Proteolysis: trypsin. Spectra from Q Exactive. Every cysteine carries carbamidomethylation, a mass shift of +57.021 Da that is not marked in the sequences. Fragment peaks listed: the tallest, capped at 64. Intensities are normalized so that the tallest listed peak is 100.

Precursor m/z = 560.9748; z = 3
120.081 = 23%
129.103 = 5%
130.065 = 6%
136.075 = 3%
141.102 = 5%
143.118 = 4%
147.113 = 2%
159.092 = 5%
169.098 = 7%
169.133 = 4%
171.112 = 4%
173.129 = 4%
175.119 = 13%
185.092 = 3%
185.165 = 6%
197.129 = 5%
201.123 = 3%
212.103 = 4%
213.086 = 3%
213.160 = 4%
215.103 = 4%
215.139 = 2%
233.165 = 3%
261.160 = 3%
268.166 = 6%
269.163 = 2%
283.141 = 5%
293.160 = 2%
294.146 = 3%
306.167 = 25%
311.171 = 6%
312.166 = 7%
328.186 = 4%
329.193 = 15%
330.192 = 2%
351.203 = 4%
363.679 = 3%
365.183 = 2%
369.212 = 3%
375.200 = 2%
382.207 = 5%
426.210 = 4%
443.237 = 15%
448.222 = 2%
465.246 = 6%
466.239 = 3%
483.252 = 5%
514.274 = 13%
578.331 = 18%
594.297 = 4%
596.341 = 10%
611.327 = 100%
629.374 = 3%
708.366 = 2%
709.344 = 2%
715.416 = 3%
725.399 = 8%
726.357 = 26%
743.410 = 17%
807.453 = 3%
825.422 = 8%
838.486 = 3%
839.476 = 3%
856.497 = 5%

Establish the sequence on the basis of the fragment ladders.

Neutral mass 1679.903 Da (precursor m/z 560.9748, 3+).

y-ion ladder, read starting at the C-terminus, from H2O plus a proton (19.018):
y1 175.119: +156.101 = R
y3 329.193: +154.074 = possibly G + P
y4 443.237: +114.044 = N
y5 514.274: +71.037 = A
y6 611.327: +97.053 = P
y7 726.357: +115.030 = D
y8 825.422: +99.065 = V
Step from the final y ion to the whole peptide (MH+): 855.49 = a gap, not read here

b series, reading in from the N-terminus, initial value a proton (1.007):
b2 212.103: +211.096 = possibly N + P
b3 311.171: +99.068 = V
b4 382.207: +71.036 = A
b5 483.252: +101.045 = T
b6 596.341: +113.089 = L/I
b7 743.410: +147.069 = F
b8 856.497: +113.087 = L/I

Partial sequence: [211.096 Da]VATLFLVDPAN[154.074 Da]R. Any L could be I.

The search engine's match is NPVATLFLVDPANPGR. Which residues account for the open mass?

211.096: NP, 211.096 by calculation
154.074: PG, 154.074 by calculation
Whole peptide: calculated 1679.900 Da, measured 1679.903.

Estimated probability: 99%
Fragment ions: 175.119 [y1 +R] | 329.193 [y3 +PG] | 443.237 [y4 +N] | 514.274 [y5 +A] | 611.327 [y6 +P] | 306.167 [y6(2+)] | 726.357 [y7 +D] | 363.679 [y7(2+)] | 825.422 [y8 +V] | 212.103 [b2 +NP] | 311.171 [b3 +V] | 382.207 [b4 +A] | 483.252 [b5 +T] | 596.341 [b6 +L] | 743.410 [b7 +F] | 856.497 [b8 +L] | 312.166 [y3-NH3] | 426.210 [y4-NH3] | 594.297 [y6-NH3] | 293.160 [b3-H2O] | 294.146 [b3-NH3] | 365.183 [b4-NH3] | 465.246 [b5-H2O] | 578.331 [b6-H2O] | 725.399 [b7-H2O] | 838.486 [b8-H2O] | 715.416 [a7] | 141.102 [int PA-CO] | 143.118 [int VA-CO] | 169.098 [int PA] | 169.133 [int PV-CO] | 171.112 [int VA] | 185.092 [int DP-CO] | 185.165 [int LV-CO] | 197.129 [int PV] | 213.086 [int DP] | 213.160 [int LV] | 215.103 [int VD] | 215.139 [int TL] | 233.165 [int LF-CO] | 261.160 [int LF] | 268.166 [int PVA] | 283.141 [int PAN] | 328.186 [int LVD] | 369.212 [int PVAT] | 120.081 [immonium F]